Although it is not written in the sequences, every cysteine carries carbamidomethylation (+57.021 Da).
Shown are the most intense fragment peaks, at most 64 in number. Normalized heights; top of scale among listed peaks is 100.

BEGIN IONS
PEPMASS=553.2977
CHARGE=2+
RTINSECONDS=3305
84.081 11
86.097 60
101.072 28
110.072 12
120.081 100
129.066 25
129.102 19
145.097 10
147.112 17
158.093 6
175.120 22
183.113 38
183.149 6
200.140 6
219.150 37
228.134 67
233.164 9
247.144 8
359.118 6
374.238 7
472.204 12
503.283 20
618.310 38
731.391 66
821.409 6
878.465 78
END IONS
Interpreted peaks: y(1) +K (147.112) | y(3) +NL (374.238) | y(4) +E (503.283) | y(5) +D (618.310) | y(6) +L (731.391) | y(7) +F (878.465) | b(2) +GA (129.066) | b(3) +V (228.134) | y(1)-18 (129.102) | a(2) (101.072) | a(3) (200.140) | int VF-28 (219.150) | int VF (247.144) | int DEN (359.118) | int LDEN (472.204) | K-17 immonium (84.081) | L/I immonium (86.097) | F immonium (120.081)
Possible sequences:
#1 GAVFLDENLK | high
Modified residues: none; Theoretical neutral mass: 1104.5815 Da; Error: -0.6 ppm; Explained intensity: 85%; Cleavages seen: 7 of 9; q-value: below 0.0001; Precursor neutral mass: 1104.581 Da

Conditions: Biological source: Microbacterium sp. Conditions of this sample: strain: HG3. Digestion of the proteins employed trypsin. Instrument used: Q Exactive HF.